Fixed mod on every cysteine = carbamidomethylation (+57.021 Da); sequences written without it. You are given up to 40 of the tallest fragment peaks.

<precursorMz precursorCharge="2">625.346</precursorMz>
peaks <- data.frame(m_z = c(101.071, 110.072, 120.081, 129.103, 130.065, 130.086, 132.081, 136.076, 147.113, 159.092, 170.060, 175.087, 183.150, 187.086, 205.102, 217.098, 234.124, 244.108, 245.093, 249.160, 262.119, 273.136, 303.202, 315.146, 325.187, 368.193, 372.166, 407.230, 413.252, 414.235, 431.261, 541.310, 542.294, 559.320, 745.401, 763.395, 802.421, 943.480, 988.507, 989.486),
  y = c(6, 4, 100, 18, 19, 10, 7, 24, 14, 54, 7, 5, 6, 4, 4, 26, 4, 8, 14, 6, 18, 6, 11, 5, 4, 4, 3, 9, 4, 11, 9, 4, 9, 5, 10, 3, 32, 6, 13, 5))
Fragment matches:
y1 +K: 147.113
y3 +PY: 407.230
y5²⁺ +IE: 325.187
y6 +N: 763.395
y1-H2O: 129.103
y1-NH3: 130.086
y6-H2O: 745.401
a2: 249.160
Imm-Y: 136.076
Suggested sequence: YIPLNIEPYK
Match probability: 0.90
Mods: none | Formula: C61H92N12O16 | Theoretical neutral mass: 1248.6754 Da | Intensity explained: 19% | Bonds covered: 4 of 9 | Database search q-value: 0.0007
Probable co-eluting peptide: FNWGWQQGVK, 2+, precursor 625.31. Ions: b2 262.119, y3 303.202, y4 431.261, y5 559.320, y7 802.421, y8 988.507

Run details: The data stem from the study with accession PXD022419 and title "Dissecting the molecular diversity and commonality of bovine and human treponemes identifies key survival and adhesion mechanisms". Proteolysis was carried out with trypsin. Run on Q Exactive.